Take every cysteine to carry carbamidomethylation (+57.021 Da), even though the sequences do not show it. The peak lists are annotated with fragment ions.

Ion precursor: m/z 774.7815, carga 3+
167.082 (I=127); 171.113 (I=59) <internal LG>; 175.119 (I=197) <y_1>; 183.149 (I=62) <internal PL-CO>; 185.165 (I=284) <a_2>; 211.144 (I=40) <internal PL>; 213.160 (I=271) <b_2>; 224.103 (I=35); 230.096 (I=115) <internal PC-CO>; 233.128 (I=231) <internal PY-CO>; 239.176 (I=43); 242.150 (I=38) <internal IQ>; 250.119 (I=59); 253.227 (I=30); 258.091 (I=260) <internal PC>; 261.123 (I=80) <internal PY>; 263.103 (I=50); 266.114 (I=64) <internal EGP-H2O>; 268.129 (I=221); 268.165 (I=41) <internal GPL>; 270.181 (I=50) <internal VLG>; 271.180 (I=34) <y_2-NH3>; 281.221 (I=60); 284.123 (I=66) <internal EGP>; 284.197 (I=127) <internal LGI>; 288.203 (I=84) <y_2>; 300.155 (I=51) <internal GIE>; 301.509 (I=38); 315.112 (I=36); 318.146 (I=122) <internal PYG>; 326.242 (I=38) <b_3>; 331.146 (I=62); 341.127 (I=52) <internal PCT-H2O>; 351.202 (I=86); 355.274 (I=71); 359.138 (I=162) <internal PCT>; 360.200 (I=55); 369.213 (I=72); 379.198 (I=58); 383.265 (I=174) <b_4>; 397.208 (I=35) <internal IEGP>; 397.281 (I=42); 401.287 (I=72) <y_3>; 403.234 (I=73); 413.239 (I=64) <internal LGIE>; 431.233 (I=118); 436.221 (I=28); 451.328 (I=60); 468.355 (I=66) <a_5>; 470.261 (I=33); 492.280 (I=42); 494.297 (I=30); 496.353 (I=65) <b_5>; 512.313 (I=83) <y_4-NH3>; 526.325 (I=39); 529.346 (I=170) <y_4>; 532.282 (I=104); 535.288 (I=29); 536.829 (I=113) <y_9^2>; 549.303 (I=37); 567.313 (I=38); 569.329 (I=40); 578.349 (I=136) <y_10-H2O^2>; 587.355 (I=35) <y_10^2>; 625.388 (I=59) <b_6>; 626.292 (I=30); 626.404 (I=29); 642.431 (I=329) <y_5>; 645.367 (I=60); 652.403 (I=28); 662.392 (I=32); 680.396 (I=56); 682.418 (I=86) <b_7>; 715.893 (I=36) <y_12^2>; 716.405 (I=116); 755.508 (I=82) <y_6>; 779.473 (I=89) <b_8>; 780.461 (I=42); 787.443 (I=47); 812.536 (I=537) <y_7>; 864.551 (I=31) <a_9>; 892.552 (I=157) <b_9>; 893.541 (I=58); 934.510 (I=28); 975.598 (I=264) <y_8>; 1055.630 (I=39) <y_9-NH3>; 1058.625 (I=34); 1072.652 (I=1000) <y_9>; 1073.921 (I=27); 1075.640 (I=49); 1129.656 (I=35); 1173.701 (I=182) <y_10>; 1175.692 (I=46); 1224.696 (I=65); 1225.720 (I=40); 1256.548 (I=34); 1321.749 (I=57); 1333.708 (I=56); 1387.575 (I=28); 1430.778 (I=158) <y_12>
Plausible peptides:
- LVLGIEGPLPCTPYGIIQLLR, probability 99%
Formula: C108H180N26O28S | Backbone bonds with an ion: 18 of 20 | Protein match: Bifunctional protein FolD (folD, A0ABY6IAA0) | Protein positions: 130-150 | Neutral mass: 2321.323 Da | Residues whose order the peaks leave open: L1-V2, P10-C11

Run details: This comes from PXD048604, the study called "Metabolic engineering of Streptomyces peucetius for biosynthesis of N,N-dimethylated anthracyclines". The specimen is from Streptomyces peucetius subsp. caesius. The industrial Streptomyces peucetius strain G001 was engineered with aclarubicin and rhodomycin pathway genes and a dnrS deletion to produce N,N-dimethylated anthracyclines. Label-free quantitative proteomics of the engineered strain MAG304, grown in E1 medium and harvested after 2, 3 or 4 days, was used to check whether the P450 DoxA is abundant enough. Digestion protease: trypsin. The spectra come from Q Exactive HF, and fragmentation was by HCD.